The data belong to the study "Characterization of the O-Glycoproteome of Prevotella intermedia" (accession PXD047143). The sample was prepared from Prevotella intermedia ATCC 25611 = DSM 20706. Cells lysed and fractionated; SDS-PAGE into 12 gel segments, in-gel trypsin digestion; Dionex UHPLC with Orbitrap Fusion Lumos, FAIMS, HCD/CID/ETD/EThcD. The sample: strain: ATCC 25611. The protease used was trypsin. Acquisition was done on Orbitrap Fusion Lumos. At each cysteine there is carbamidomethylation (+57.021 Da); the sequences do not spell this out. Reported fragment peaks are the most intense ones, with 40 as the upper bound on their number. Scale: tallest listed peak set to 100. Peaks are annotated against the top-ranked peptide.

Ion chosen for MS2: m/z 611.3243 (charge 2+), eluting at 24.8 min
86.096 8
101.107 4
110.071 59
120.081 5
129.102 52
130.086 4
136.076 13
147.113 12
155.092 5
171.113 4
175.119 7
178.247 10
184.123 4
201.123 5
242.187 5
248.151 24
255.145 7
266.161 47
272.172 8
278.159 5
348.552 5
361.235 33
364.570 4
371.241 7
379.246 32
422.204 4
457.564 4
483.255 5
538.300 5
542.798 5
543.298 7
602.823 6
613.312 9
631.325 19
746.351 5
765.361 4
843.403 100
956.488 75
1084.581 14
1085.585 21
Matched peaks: imm L/I = 86.096, imm K = 101.107, imm H = 110.071, y1 = 175.119, int KL = 242.187, b2-H2O = 248.151, y2-NH3 = 255.145, b2 = 266.161, y2 = 272.172, b3-H2O = 361.235, y3 = 371.241, b3 = 379.246, y7++ = 422.204, y4-NH3 = 483.255, y9++ = 542.798, y5-H2O = 613.312, y5 = 631.325, y6 = 746.351, y7 = 843.403, y8 = 956.488, y9 = 1084.581
Proposed sequence: HKLPDMEVPR
Confidence: high
Molecular formula: C53H88N16O15S
Monoisotopic mass: 1220.6336 Da
Precursor mass error: +0.4 ppm
Residues the ladder does not order: M6-E7